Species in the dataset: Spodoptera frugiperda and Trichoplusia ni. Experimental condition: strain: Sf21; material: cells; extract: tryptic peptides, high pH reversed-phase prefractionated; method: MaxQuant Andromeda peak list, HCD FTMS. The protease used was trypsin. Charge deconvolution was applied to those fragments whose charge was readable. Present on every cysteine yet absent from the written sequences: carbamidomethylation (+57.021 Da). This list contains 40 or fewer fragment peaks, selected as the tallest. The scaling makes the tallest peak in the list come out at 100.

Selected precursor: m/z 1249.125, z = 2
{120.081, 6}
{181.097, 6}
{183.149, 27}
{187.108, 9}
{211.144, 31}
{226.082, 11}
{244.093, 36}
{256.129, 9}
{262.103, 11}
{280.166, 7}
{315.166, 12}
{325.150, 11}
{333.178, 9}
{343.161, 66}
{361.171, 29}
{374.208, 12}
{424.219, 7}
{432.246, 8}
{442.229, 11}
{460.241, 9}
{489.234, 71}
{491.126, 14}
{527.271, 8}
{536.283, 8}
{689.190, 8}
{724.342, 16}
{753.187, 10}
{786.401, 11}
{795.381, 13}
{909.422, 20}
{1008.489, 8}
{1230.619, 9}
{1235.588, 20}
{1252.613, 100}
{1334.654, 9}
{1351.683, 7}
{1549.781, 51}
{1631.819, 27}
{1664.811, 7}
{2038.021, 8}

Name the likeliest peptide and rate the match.
SSSVVPLYDPTVPFVNAGMNQFK
Conf.: 99%

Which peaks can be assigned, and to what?
120.08 → imm(F)
183.15 → internal-PL-CO
187.11 → internal-SV
211.14 → internal-PL
244.09 → b3-H2O
262.10 → b3
333.18 → a4
343.16 → b4-H2O
361.17 → b4
374.21 → internal-PLY
432.25 → a5
442.23 → b5-H2O
460.24 → b5
489.23 → internal-PLYD
536.28 → y4
724.34 → y6
795.38 → y7
909.42 → y8
1008.49 → y9
1235.59 → y11-NH3
1252.61 → y11
1334.65 → y12-NH3
1351.68 → y12
1549.78 → y14
1664.81 → y15
2038.02 → y18

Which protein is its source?
Alanine--tRNA ligase (LOC118263761, A0A9R0EGM3, Spodoptera frugiperda), residues 52 to 74 (not unique: other genes encoding it, 2).

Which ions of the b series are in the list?
b3, b4 and b5.

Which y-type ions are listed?
y4, y6, y7, y8, y9, y11, y12, y14, y15 and y18.

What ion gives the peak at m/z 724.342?
m/z 724.342 is assigned as y6, that is, the last 6 residues (GMNQFK), charge 1+.